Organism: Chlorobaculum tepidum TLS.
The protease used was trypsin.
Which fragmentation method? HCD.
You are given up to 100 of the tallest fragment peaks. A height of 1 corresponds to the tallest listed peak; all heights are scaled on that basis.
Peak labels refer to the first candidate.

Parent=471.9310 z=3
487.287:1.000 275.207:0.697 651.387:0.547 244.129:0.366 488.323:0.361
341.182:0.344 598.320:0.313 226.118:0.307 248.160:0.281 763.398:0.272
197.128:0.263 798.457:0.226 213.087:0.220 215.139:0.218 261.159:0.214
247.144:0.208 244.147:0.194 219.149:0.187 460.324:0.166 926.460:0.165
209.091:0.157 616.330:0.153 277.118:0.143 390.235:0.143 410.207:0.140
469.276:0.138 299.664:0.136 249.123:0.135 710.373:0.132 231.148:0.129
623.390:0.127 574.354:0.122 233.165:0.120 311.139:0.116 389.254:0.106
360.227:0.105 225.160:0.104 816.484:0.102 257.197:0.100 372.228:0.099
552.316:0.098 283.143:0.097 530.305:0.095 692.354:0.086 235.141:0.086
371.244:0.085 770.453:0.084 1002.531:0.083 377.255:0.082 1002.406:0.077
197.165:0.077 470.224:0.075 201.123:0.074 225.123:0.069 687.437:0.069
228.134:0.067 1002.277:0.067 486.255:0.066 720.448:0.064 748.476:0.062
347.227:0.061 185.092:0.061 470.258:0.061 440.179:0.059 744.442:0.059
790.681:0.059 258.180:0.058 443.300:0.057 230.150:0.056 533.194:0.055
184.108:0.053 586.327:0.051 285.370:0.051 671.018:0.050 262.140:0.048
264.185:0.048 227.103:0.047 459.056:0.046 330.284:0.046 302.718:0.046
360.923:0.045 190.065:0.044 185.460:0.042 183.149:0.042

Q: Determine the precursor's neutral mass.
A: M = (m/z − 1.00728) × 3 = 1412.771 Da.

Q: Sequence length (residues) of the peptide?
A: Peptide length = 11 residues.

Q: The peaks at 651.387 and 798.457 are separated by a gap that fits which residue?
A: A residue mass of 147.068, that of phenylalanine (F), matches the observed gap of 147.070.

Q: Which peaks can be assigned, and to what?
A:
275.21 → y2
390.24 → y3
487.29 → y4
244.15 → y4(2+)
616.33 → y5
763.40 → y6
926.46 → y7
389.25 → b3
488.32 → b4
651.39 → b5
798.46 → b6
257.20 → y2-18
258.18 → y2-17
469.28 → y4-18
470.26 → y4-17
235.14 → y4-18(2+)
598.32 → y5-18
299.66 → y5-18(2+)
225.16 → b2-17
371.24 → b3-18
372.23 → b3-17
460.32 → a4
623.39 → a5
185.09 → PD-28 internal
209.09 → EP-18 internal
213.09 → PD internal
219.15 → FV-28 internal
227.10 → EP internal
233.17 → LF-28 internal
244.13 → DK internal
247.14 → FV internal
249.12 → FE-28 internal
261.16 → LF internal
277.12 → FE internal
283.14 → YF-28 internal
311.14 → YF internal
341.18 → PDK internal
360.23 → LFV internal
410.21 → FVY internal
440.18 → YFE internal
470.22 → EPDK internal

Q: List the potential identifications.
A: KLFVYFEPDKK, probability 99%

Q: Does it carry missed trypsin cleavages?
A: 2 missed: after K1 and K10.

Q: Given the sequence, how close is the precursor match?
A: A theoretical m/z of 471.9307 puts the error at +0.6 ppm.

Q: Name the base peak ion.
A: The peak at m/z 487.287 is assigned to y4, which represents the last 4 residues (PDKK), charge 1+.